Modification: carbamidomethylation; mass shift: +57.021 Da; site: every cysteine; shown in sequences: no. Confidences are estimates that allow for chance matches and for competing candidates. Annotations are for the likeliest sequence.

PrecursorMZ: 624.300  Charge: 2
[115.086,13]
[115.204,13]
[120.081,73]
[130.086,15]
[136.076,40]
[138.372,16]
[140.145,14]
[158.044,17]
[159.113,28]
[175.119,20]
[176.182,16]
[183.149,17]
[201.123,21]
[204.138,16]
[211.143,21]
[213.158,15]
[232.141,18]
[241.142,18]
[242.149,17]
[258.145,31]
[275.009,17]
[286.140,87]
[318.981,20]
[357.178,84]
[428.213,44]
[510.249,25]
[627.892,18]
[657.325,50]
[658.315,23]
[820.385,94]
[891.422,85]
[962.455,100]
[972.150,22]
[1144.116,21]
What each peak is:
y1: 175.119
y2: 232.141
y4: 510.249
y5: 657.325
y6: 820.385
y7: 891.422
y8: 962.455
b3: 286.140
b4: 357.178
b5: 428.213
a3: 258.145
int GLA: 242.149
F immonium: 120.081
Y immonium: 136.076
Leading candidate: [+27.9949]-SGLAAYFFMGR
Probability: 85%
Not ruled out: none of these (15%)
Modifications: formylation on the N-terminus
Formula: C58H82N14O15S
Calculated mass: 1246.5805 Da
Intensity explained: 68%
Cleavages seen: 7 of 10
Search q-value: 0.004
Taxon: Homo sapiens
Neutral mass: 1246.585 Da
Order not fixed by the main ion series: S1-L3, F8-M9

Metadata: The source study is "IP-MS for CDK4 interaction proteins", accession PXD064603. The biological source of the sample is Homo sapiens. Conditions of this sample: strain: HEK-293T; material: cells; genotype: Flag empty vector; treatment: anti-Flag immunoprecipitation; time: 48 h after transfection; extract: Flag M2-agarose pull-down, SDS-PAGE. The enzyme used for digestion was trypsin. Instrument: Orbitrap Fusion Lumos, HCD.